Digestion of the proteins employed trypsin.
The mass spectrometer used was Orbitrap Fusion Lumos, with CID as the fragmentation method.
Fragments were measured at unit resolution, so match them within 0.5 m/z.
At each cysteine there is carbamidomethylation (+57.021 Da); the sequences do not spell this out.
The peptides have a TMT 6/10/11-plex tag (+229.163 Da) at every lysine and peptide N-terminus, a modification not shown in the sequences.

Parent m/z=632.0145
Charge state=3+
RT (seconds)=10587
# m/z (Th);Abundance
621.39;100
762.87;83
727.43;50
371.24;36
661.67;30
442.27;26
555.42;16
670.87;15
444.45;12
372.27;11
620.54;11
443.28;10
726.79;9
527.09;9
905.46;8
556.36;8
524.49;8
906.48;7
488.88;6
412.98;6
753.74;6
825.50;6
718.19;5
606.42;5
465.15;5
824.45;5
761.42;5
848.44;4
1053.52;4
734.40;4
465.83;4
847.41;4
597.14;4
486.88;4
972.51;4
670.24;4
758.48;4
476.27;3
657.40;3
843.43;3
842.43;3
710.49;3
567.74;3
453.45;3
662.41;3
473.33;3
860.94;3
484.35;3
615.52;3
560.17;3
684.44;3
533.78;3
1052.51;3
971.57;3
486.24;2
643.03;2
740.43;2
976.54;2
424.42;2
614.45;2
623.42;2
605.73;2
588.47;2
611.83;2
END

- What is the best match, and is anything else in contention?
  QEGLTFFGTELAPVR 0.99

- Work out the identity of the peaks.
  - y3, 371.24
- y3 isotope, 372.27
- y4, 442.27
- y4 isotope, 443.28
- b7++, 527.09
- y5 or b8++, 555.42
- b4, 657.40
- b10-H2O++, 661.67
- y6, 684.44
- b11++, 726.79
- b5-H2O, 740.43
- b5, 758.48
- b12++, 762.87
- y8, 842.43
- b6, 905.46
- b7, 1052.51

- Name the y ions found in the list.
  y3, y4, y6 and y8.

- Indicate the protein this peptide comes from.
  Pre-B-cell leukemia transcription factor-interacting protein 1 (PBXIP1, Q96AQ6), residues 597 to 611.